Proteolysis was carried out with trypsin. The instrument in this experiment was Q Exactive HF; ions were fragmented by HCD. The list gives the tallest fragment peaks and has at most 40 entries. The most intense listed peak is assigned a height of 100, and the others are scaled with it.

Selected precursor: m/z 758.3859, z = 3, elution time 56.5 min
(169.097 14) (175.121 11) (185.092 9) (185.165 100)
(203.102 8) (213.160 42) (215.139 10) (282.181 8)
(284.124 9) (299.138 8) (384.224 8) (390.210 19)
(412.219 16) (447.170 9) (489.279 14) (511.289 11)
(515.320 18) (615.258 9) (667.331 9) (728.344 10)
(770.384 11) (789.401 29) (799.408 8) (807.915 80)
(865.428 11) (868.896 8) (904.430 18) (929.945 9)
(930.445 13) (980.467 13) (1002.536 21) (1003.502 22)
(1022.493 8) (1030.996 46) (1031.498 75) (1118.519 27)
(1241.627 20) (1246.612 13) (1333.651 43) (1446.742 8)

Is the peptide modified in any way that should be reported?
Negative.

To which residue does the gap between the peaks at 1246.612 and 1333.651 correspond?
A gap of 87.039 fits serine (S), residue mass 87.032.

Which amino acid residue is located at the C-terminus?
R = arginine.

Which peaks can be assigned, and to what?
y1 +R	175.121
y3 +TN	390.210
y4 +V	489.279
y6 +NW	789.401
y7 +D	904.430
y8 +V	1003.502
y9 +D	1118.519
y10 +K	1246.612
y11 +S	1333.651
y11^2	667.331
y12 +I	1446.742
y14^2 +PA	807.915
y15^2 +D	865.428
y16^2 +E	929.945
y17^2 +T	980.467
y18^2 +T	1030.996
b2 +VI	213.160
y14-NH3^2	799.408
y18-NH3^2	1022.493
a2	185.165
internal PA	169.097
internal TT-H2O	185.092
internal TT	203.102
internal IT	215.139
internal PAI	282.181
internal DPA	284.124
internal TTED	447.170
y16^2+i	930.445
y18^2+i	1031.498

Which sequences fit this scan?
VITTEDPAISKDVDNWVTNR [0.99]

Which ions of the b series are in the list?
b2.

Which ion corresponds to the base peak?
m/z 185.165 = a2; the first 2 residues (VI), charge 1+, minus CO.

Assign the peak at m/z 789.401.
Ion y6 is the peak at m/z 789.401: the last 6 residues (NWVTNR), charge 1+.